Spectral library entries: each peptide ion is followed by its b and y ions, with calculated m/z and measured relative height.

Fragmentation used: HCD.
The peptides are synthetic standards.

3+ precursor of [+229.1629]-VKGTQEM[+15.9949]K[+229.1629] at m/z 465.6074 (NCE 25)
372.234	250 b5++
376.276	999 y1
390.710	250 y4++
436.756	250 b6++
457.334	500 b2
514.355	250 b3
523.311	749 y2
615.403	500 b4
652.354	999 y3

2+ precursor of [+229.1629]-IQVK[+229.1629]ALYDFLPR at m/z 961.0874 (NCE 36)
175.119	80 y1
272.172	180 y2
343.254	210 b1
385.256	50 y3
471.313	190 b2
532.324	999 y4
556.384	50 b6++
570.381	90 b3
637.915	30 b7++
647.351	40 y5
695.429	390 b8++
725.935	40 y10++
768.963	310 b9++
789.964	110 y11++
810.414	50 y6
825.505	270 b10++
874.032	30 b11++
923.499	60 y7
927.639	140 b4
994.536	110 y8
998.676	110 b5
1111.760	80 b6
1274.824	50 b7
1351.794	110 y9
1389.851	430 b8
1450.862	70 y10
1536.919	60 b9
1578.921	120 y11
1650.003	60 b10

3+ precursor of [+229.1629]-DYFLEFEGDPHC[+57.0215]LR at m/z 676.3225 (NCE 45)
175.119	320 y1
288.203	130 y2
293.150	320 y4++
341.676	120 y5++
345.197	959 b1
448.234	360 y3
508.260	999 b2
585.293	240 y4
655.329	939 b3
682.345	859 y5
768.413	280 b4
854.394	20 y7
897.456	210 b5
1044.524	10 b6

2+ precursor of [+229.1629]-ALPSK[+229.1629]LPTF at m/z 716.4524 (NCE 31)
166.086	20 y1
267.134	20 y2
301.207	490 b1
364.187	130 y3
414.291	799 b2
477.271	30 y4
478.321	310 b5++
509.810	70 y7++
511.344	20 b3
534.863	939 b6++
566.352	40 y8++
583.389	50 b7++
598.376	30 b4
633.913	330 b8++
834.529	40 y5
921.561	70 y6
955.634	90 b5
1018.613	999 y7
1068.718	170 b6
1131.698	210 y8

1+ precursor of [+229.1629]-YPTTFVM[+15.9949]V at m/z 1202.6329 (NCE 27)
265.122	60 y2
364.190	40 y3
393.234	829 b1
490.286	40 b2
511.258	30 y4
591.334	220 b3
612.306	30 y5
692.382	400 b4
810.407	729 y7
839.450	649 b5
938.518	999 b6
1085.554	250 b7

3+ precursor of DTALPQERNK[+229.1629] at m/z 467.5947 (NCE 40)
217.082	160 b2
288.119	60 b3
323.714	80 y3++
376.276	200 y1
388.235	50 y4++
452.264	90 y5++
490.319	120 y2
500.790	999 y6++
557.333	230 y7++
592.851	250 y8++
1000.574	40 y6

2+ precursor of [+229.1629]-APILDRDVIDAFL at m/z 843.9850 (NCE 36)
132.102	10 y1
279.170	100 y2
301.207	619 b1
398.260	20 b2
448.282	30 b6++
505.795	260 b7++
511.344	100 b3
555.329	60 b8++
578.318	10 y5
611.871	70 b9++
624.428	80 b4
669.385	999 b10++
704.904	200 b11++
739.455	130 b5
778.438	120 b12++
948.515	120 y8
1010.583	10 b7
1063.542	20 y9
1176.626	20 y10
1289.710	10 y11
1337.763	40 b10
1386.763	240 y12
1408.800	10 b11

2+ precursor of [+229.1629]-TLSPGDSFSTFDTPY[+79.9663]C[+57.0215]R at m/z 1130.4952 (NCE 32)
175.119	250 y1
331.218	370 b1
444.302	480 b2
531.334	749 b3
675.232	300 y4
776.280	999 y5
800.435	629 b6
865.332	70 y14++
891.307	60 y6
1038.375	90 y7
1460.555	250 y11
1484.711	460 b12
1585.758	100 b13
1632.604	90 y13
1729.656	110 y14

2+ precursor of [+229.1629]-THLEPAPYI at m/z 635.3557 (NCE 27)
295.165	90 y2
331.218	10 b1
355.705	130 b4++
392.218	999 y3
404.232	130 b5++
439.750	460 b6++
463.255	40 y4
468.277	50 b2
488.277	260 b7++
560.308	240 y5
569.808	300 b8++
581.361	90 b3
689.350	10 y6
710.403	569 b4
807.456	40 b5
878.493	859 b6
1138.609	10 b8